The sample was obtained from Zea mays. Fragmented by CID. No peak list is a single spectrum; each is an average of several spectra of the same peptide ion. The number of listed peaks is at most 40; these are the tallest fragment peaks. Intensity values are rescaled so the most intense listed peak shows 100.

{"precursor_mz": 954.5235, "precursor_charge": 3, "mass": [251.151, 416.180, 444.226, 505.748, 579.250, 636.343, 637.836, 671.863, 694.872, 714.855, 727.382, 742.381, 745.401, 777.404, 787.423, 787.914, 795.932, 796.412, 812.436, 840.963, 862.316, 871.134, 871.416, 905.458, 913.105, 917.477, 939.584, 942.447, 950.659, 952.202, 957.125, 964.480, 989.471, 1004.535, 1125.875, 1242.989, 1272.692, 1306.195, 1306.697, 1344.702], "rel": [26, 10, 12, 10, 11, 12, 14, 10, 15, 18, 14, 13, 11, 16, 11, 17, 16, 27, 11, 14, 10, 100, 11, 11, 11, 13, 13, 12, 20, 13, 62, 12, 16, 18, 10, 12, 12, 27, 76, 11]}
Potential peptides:
  LHPPAPLLVPHESTTPAVVQGYEIPAK: 90%
Mods: none | Formula: C133H209N33O37 | Theoretical neutral mass: 2860.5487 Da | Matched intensity: 45% | Backbone bonds with an ion: 7 of 26 | Order not fixed by the main ion series: L1-H2, P3-S13, P16-V18, G21-K27
Assigned peaks:
| m/z | ion |
|---|---|
| 251.15 | b2 |
| 444.23 | y8-H2O 2+ |
| 636.34 | y12 2+ |
| 694.87 | b13 2+ |
| 745.40 | b14 2+ |
| 777.40 | y7 |
| 795.93 | b15 2+ |
| 871.13 | y25 3+ |
| 905.46 | y8 |
| 1004.54 | y9 |
| 1306.20 | y25 2+ |
| 1306.70 | y25 2+ iso1 |